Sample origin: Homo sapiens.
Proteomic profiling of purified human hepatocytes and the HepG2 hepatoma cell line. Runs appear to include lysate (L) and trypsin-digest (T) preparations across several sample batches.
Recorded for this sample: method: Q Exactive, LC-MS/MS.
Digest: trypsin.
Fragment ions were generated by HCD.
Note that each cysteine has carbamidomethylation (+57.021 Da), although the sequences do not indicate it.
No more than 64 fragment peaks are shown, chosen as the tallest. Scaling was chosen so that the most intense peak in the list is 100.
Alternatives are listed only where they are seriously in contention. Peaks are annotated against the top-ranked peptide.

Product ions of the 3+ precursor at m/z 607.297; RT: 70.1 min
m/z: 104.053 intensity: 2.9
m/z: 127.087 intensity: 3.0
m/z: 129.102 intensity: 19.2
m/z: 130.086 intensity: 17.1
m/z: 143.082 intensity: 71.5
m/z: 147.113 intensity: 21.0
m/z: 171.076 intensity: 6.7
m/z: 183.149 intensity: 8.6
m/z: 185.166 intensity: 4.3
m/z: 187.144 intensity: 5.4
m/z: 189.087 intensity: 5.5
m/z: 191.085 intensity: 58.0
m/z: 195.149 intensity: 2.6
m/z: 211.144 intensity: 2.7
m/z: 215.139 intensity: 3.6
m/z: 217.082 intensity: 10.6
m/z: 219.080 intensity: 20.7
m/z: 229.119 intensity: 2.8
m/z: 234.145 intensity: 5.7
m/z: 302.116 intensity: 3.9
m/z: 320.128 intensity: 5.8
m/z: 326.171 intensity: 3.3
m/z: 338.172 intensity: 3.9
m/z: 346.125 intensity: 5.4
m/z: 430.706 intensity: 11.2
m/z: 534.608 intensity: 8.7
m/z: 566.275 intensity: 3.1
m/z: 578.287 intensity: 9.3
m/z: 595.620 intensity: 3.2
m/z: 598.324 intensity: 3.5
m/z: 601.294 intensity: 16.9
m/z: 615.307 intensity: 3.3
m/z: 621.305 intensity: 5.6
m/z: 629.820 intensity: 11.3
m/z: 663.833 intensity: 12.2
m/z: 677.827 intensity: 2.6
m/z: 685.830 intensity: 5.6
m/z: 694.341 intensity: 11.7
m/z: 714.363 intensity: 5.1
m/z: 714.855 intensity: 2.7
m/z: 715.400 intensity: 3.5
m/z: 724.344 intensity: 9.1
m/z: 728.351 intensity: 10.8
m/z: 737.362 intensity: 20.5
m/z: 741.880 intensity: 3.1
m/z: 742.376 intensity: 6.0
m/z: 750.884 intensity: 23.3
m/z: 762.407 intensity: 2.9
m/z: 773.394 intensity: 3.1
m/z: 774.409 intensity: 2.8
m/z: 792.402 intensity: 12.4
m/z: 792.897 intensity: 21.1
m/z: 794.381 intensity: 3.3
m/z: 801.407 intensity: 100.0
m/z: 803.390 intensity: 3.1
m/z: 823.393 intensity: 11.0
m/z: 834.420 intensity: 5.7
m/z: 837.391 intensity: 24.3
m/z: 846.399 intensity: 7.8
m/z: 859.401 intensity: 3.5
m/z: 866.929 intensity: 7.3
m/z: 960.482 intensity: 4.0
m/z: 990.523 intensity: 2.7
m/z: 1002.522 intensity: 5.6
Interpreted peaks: 147.113 [y1], 803.390 [y7], 430.706 [y8^2+], 629.820 [y11^2+], 694.341 [y12^2+], 750.884 [y13^2+], 801.407 [y14^2+], 534.608 [y14^3+], 866.929 [y15^2+], 578.287 [y15^3+], 219.080 [b2], 320.128 [b3], 960.482 [b8], 724.344 [b13^2+], 837.391 [b15^2+], 129.102 [y1-H2O], 130.086 [y1-NH3], 621.305 [y11-NH3^2+], 685.830 [y12-NH3^2+], 741.880 [y13-H2O^2+], 742.376 [y13-NH3^2+], 792.402 [y14-H2O^2+], 792.897 [y14-NH3^2+], 302.116 [b3-H2O], 191.085 [a2], 601.294 [p-H2O^3+], 187.144 [internal TL-CO], 215.139 [internal TL], 104.053 [imm. M]
First choice: SMTLEIREGRGCGPEK
How sure: 99%
Modified residues: only the fixed ones
Bonds covered: 9 of 15
From protein: Succinate dehydrogenase [ubiquinone] flavoprotein subunit, mitochondrial (SDHA, P31040)
Organism: Homo sapiens
Measured neutral mass: 1818.869 Da
Stretches of unproven order: I6-E8, R10-G13, P14-E15